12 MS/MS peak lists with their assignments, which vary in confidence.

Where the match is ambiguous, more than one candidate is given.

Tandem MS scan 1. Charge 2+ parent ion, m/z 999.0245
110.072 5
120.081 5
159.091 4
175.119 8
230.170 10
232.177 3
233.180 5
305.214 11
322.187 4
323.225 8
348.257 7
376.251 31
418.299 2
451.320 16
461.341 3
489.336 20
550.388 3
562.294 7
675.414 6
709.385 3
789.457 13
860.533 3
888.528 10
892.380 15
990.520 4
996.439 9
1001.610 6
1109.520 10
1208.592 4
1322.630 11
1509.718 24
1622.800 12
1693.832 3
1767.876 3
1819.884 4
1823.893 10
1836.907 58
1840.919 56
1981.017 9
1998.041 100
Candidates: {"[TMTpro]-AIWNVISW[Dioxidation]ENVSSR": "85%", "another sequence or form": "15%"}
Marked peaks:
| m/z | ion |
|---|---|
| 175.119 | y1 |
| 562.294 | y5 |
| 996.439 | y8 |
| 1109.520 | y9 |
| 1208.592 | y10 |
| 1322.630 | y11 |
| 376.251 | b1 |
| 489.336 | b2 |
| 675.414 | b3 |
| 789.457 | b4 |
| 888.528 | b5 |
| 1001.610 | b6 |
| 892.380 | y7-NH3 |
| 348.257 | a1 |
| 461.341 | a2 |
| 860.533 | a5 |
| 159.091 | Imm-W |
| 305.214 | tag ion |

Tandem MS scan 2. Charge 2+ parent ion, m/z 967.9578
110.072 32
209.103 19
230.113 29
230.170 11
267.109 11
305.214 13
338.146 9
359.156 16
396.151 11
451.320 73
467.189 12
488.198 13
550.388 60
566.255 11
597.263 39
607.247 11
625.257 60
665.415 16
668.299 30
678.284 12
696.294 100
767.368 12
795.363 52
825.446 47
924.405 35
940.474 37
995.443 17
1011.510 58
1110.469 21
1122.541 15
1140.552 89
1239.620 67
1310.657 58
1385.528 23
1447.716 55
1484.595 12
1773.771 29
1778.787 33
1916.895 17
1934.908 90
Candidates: {"TQEEHAVEADC[Carbamidomethyl]DVK[TMTpro]": "99%"}
Marked peaks:
| m/z | ion |
|---|---|
| 451.320 | y1 |
| 550.388 | y2 |
| 665.415 | y3 |
| 825.446 | y4 |
| 940.474 | y5 |
| 1011.510 | y6 |
| 1140.552 | y7 |
| 1239.620 | y8 |
| 1310.657 | y9 |
| 1447.716 | y10 |
| 230.113 | b2 |
| 359.156 | b3 |
| 488.198 | b4 |
| 625.257 | b5 |
| 696.294 | b6 |
| 795.363 | b7 |
| 924.405 | b8 |
| 995.443 | b9 |
| 1110.469 | b10 |
| 1385.528 | b12 |
| 1484.595 | b13 |
| 1122.541 | y7-H2O |
| 607.247 | b5-H2O |
| 678.284 | b6-H2O |
| 597.263 | a5 |
| 668.299 | a6 |
| 767.368 | a7 |
| 1934.908 | prec |
| 209.103 | internal HA |
| 267.109 | internal EH |
| 338.146 | internal EHA |
| 396.151 | internal EEH |
| 467.189 | internal EEHA |
| 110.072 | Imm-H |
| 305.214 | tag ion |

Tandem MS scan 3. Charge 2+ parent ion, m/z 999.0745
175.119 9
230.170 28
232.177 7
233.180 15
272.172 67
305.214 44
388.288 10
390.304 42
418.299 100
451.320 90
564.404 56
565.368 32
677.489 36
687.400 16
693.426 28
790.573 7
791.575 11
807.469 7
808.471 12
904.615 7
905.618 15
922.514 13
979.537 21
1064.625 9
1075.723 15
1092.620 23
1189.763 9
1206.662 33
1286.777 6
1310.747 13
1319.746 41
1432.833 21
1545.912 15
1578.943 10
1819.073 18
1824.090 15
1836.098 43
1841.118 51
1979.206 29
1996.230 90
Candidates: {"[TMTpro]-LGPN[Deamidated]YPILLPLNDPR": "65%", "another sequence or form": "35%"}
Marked peaks:
| m/z | ion |
|---|---|
| 175.119 | y1 |
| 272.172 | y2 |
| 1310.747 | y11 |
| 418.299 | b1 |
| 687.400 | b4 |
| 1286.777 | b9 |
| 390.304 | a1 |
| 305.214 | tag ion |

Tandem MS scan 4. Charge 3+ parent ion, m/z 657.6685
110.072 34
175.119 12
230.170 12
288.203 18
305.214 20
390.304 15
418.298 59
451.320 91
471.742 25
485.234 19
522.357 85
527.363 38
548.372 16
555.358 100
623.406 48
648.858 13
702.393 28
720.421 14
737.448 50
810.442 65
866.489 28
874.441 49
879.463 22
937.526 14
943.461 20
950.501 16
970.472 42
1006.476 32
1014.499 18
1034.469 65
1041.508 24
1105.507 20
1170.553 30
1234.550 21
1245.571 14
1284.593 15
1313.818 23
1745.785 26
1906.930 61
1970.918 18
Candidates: {"[TMTpro]-IHM[Oxidation]GN[Deamidated]C[Carbamidomethyl]AENTAK[TMTpro]": "95%"}
Marked peaks:
| m/z | ion |
|---|---|
| 451.320 | y1 |
| 522.357 | y2 |
| 623.406 | y3 |
| 737.448 | y4 |
| 866.489 | y5 |
| 937.526 | y6 |
| 418.298 | b1 |
| 555.358 | b2 |
| 702.393 | b3 |
| 874.441 | b5 |
| 1034.469 | b6 |
| 1105.507 | b7 |
| 1234.550 | b8 |
| 720.421 | y4-NH3 |
| 810.442 | b5-CH4SO |
| 970.472 | b6-CH4SO |
| 1041.508 | b7-CH4SO |
| 1170.553 | b8-CH4SO |
| 1284.593 | b9-CH4SO |
| 390.304 | a1 |
| 527.363 | a2 |
| 1006.476 | a6 |
| 110.072 | Imm-H |
| 305.214 | tag ion |

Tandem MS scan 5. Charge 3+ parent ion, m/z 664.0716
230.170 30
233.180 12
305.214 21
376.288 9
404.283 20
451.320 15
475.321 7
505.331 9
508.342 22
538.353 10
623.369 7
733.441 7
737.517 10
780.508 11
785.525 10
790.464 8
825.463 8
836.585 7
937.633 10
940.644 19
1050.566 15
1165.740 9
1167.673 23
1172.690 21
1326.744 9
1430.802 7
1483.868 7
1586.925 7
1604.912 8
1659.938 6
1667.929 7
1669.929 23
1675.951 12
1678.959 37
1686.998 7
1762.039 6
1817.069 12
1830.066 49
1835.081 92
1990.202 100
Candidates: {"[TMTpro]-K[TMTpro]VTVETTDGK[TMTpro]": "90%"}
Marked peaks:
| m/z | ion |
|---|---|
| 451.320 | y1 |
| 508.342 | y2 |
| 623.369 | y3 |
| 825.463 | y5 |
| 737.517 | b1 |
| 836.585 | b2 |
| 937.633 | b3 |
| 1165.740 | b5 |
| 1990.202 | prec |
| 305.214 | tag ion |

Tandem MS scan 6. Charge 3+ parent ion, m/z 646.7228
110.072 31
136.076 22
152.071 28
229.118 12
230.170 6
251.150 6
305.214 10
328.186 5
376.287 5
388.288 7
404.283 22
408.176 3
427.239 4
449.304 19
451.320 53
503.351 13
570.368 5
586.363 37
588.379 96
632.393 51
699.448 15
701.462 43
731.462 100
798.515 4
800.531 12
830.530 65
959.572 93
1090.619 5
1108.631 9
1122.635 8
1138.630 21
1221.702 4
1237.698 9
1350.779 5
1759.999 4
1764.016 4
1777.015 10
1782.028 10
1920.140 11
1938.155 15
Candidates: none found

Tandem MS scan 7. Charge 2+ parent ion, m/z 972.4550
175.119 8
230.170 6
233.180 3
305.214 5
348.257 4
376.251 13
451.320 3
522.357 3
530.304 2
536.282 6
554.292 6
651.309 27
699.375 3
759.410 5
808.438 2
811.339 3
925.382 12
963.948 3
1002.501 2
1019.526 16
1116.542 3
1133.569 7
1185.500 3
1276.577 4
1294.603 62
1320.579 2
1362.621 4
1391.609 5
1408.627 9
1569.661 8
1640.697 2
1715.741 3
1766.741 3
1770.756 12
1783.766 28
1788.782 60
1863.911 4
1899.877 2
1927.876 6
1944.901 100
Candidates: {"[TMTpro]-AC[Carbamidomethyl]N[Deamidated]C[Carbamidomethyl]NPYGTANLQR": "99%"}
Marked peaks:
| m/z | ion |
|---|---|
| 175.119 | y1 |
| 530.304 | y4 |
| 759.410 | y7 |
| 1019.526 | y9 |
| 1133.569 | y10 |
| 1408.627 | y12 |
| 376.251 | b1 |
| 536.282 | b2 |
| 651.309 | b3 |
| 811.339 | b4 |
| 925.382 | b5 |
| 1185.500 | b7 |
| 1002.501 | y9-NH3 |
| 1116.542 | y10-NH3 |
| 1276.577 | y11-NH3 |
| 1391.609 | y12-NH3 |
| 348.257 | a1 |
| 963.948 | prec-NH3(2+) |
| 305.214 | tag ion |

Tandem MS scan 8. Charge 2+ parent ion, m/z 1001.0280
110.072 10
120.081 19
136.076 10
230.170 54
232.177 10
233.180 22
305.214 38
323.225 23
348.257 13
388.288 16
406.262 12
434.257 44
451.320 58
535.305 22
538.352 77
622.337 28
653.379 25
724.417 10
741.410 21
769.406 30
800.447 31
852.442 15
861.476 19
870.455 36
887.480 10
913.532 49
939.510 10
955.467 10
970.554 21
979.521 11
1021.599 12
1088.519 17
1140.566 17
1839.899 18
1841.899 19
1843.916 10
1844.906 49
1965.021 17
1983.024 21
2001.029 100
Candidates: {"[TMTpro]-ETSFTW[Dioxidation]LFDSK[TMTpro]": "90%"}
Marked peaks:
| m/z | ion |
|---|---|
| 451.320 | y1 |
| 538.352 | y2 |
| 653.379 | y3 |
| 800.447 | y4 |
| 913.532 | y5 |
| 434.257 | b1 |
| 535.305 | b2 |
| 622.337 | b3 |
| 769.406 | b4 |
| 870.455 | b5 |
| 1088.519 | b6 |
| 852.442 | b5-H2O |
| 406.262 | a1 |
| 741.410 | a4 |
| 120.081 | Imm-F |
| 305.214 | tag ion |

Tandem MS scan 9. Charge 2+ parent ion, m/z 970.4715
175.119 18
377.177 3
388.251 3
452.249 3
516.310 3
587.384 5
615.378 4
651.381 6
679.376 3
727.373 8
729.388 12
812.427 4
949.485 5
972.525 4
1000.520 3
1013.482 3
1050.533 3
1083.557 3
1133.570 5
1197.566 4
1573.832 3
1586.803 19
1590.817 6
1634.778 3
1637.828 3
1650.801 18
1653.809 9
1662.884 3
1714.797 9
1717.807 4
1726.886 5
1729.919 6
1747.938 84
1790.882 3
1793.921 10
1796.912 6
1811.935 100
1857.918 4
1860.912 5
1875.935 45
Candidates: {"[TMTpro]-M[Dioxidation]QVMTHM[Oxidation]PAAISDR": "25%", "[TMTpro]-MQVM[Dioxidation]THM[Oxidation]PAAISDR": "10%", "another sequence or form": "65%"}
Positional isomers that this scan does not fully resolve.
Marked peaks (best match):
| m/z | ion |
|---|---|
| 175.119 | y1 |
| 377.177 | y3 |
| 729.388 | y7 |
| 1013.482 | y9 |
| 1650.801 | b12 |
| 812.427 | y8-CH4SO |
| 949.485 | y9-CH4SO |
| 1050.533 | y10-CH4SO |
| 1586.803 | b12-CH4SO |

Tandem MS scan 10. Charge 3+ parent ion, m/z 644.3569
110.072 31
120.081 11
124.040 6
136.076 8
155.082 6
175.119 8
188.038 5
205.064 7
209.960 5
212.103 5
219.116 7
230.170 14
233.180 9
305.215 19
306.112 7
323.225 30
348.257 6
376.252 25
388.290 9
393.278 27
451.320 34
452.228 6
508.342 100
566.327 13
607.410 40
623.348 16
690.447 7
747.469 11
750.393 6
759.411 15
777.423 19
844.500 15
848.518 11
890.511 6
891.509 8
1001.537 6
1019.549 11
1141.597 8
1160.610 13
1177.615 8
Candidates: {"[TMTpro]-AW[Trp->Kynurenin]GPGLETGM[Oxidation]VGK[TMTpro]": "90%"}
Marked peaks:
| m/z | ion |
|---|---|
| 451.320 | y1 |
| 508.342 | y2 |
| 607.410 | y3 |
| 376.252 | b1 |
| 566.327 | b2 |
| 623.348 | b3 |
| 777.423 | b5 |
| 890.511 | b6 |
| 1019.549 | b7 |
| 1177.615 | b9 |
| 690.447 | y4-CH4SO |
| 747.469 | y5-CH4SO |
| 848.518 | y6-CH4SO |
| 759.411 | b5-H2O |
| 1001.537 | b7-H2O |
| 348.257 | a1 |
| 155.082 | internal GP |
| 205.064 | internal GM[Oxidation] |
| 212.103 | internal GPG |
| 306.112 | internal TGM[Oxidation] |
| 305.215 | tag ion |

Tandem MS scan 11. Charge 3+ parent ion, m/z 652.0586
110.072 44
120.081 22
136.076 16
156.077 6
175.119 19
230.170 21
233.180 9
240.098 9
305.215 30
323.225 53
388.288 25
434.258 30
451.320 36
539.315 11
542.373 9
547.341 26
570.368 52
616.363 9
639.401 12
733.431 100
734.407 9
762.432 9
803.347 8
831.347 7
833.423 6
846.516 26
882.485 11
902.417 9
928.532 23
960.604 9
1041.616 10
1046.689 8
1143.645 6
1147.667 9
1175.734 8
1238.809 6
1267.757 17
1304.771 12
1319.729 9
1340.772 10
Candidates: {"K[TMTpro]HYLIINESTK[TMTpro]": "85%", "another sequence or form": "15%"}
Marked peaks:
| m/z | ion |
|---|---|
| 451.320 | y1 |
| 639.401 | y3 |
| 882.485 | y5 |
| 570.368 | b2 |
| 733.431 | b3 |
| 846.516 | b4 |
| 542.373 | a2 |
| 110.072 | Imm-H |
| 136.076 | Imm-Y |
| 305.215 | tag ion |

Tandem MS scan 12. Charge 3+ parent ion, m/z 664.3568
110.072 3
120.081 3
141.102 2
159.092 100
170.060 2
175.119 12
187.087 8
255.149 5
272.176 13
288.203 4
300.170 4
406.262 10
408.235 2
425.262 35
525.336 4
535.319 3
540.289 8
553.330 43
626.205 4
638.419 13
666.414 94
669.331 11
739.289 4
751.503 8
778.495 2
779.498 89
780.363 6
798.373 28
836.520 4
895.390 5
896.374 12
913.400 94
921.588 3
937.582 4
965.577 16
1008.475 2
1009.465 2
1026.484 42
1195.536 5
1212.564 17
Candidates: {"[TMTpro]-TFLIWIN[Deamidated]EEDHIR": "99%"}
Marked peaks:
| m/z | ion |
|---|---|
| 175.119 | y1 |
| 288.203 | y2 |
| 425.262 | y3 |
| 540.289 | y4 |
| 669.331 | y5 |
| 798.373 | y6 |
| 913.400 | y7 |
| 1026.484 | y8 |
| 1212.564 | y9 |
| 406.262 | b1 |
| 553.330 | b2 |
| 666.414 | b3 |
| 779.498 | b4 |
| 965.577 | b5 |
| 408.235 | y3-NH3 |
| 780.363 | y6-H2O |
| 895.390 | y7-H2O |
| 896.374 | y7-NH3 |
| 1008.475 | y8-H2O |
| 1009.465 | y8-NH3 |
| 1195.536 | y9-NH3 |
| 535.319 | b2-H2O |
| 525.336 | a2 |
| 638.419 | a3 |
| 751.503 | a4 |
| 937.582 | a5 |
| 272.176 | internal IW-CO |
| 300.170 | internal IW |
| 110.072 | Imm-H |
| 120.081 | Imm-F |
| 159.092 | Imm-W |

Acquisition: Organism of origin: Python bivittatus. Ventricle lysed in SDS buffer, reduced/alkylated, SP3 digestion with Lys-C/trypsin, TMTpro 16-plex labelling, high-pH reversed-phase fractionation into 12 fractions, nano C18 LC on Q Exactive HF-X, HCD MS2 data-dependent top-15. Digestion enzyme: trypsin. The instrument used was Q Exactive HF-X. Fragment peaks have been charge-reduced to 1+ wherever their charge could be determined.